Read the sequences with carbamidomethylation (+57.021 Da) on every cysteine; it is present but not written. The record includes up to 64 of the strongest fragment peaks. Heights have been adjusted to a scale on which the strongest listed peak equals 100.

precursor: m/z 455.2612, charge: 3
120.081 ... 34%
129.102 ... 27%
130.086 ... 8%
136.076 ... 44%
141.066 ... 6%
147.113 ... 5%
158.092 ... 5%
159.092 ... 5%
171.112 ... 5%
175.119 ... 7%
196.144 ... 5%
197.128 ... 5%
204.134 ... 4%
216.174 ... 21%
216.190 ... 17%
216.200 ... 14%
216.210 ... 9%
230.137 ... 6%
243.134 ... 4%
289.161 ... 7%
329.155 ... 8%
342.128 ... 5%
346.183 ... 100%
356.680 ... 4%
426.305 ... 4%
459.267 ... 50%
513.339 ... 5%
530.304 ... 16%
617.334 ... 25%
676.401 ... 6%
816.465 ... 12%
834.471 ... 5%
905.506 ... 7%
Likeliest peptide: KLALSYASAIGGGR
Chance of being right: 99%
Modified residues: none
Calculated monoisotopic mass: 1362.7619 Da
Precursor error: -0.1 ppm
Share of listed intensity explained: 64%
Cleavages seen: 9 of 13
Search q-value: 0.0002
Source protein: Ketol-acid reductoisomerase (NADP(+)) (ilvC, B9LA88)
Residues: 163-176
Precursor neutral mass: 1362.762 Da
Matched peaks:
m/z 175.119: y1
m/z 289.161: y3
m/z 346.183: y4
m/z 459.267: y5
m/z 230.137: y5++
m/z 530.304: y6
m/z 617.334: y7
m/z 426.305: b4
m/z 513.339: b5
m/z 676.401: b6
m/z 834.471: b8
m/z 905.506: b9
m/z 158.092: y1-NH3
m/z 329.155: y4-NH3
m/z 816.465: b8-H2O
m/z 171.112: int. IG
m/z 136.076: imm. Y

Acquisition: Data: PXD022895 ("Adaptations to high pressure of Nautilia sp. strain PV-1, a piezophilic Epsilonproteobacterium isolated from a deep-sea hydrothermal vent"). Taxonomy: Nautilia sp. PV-1. Sample conditions: strain: PV-1; material: cells; genome: NZ_CP026530. Digest: trypsin. Instrument for these spectra: Q Exactive HF.